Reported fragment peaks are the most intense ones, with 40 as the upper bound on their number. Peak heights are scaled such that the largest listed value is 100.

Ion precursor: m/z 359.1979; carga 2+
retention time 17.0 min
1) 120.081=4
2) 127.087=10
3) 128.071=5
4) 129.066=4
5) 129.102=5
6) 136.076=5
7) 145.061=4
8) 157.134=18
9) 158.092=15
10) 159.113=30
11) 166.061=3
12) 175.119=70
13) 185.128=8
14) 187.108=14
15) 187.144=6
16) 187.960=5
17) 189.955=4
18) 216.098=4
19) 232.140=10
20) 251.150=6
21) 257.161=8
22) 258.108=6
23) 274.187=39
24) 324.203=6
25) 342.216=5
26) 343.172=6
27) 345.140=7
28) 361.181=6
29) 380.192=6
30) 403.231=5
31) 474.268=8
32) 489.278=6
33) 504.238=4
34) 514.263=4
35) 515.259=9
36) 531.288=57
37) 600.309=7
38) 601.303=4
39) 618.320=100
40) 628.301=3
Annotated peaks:
y1 +R	175.119
y2 +V	274.187
y3 +E	403.231
y4 +A	474.268
y5 +G	531.288
y6 +S	618.320
b2 +VS	187.108
y1-NH3	158.092
y2-NH3	257.161
y5-NH3	514.263
y6-H2O	600.309
a2	159.113
GA internal	129.066
SG internal	145.061
SGA internal	216.098
GAE internal	258.108
SGAE internal	345.140
Top candidate: VSGAEVR (0.99)
PTMs: none
Calculated mass: 716.3817 Da
Precursor error: -0.6 ppm
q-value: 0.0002
Organism: Salpingoeca rosetta
Stretches of unproven order: none

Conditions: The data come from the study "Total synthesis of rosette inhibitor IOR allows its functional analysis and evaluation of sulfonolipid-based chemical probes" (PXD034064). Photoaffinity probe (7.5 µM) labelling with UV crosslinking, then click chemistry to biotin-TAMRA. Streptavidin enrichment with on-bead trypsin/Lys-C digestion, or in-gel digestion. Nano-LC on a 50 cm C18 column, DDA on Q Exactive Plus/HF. The protease here was trypsin.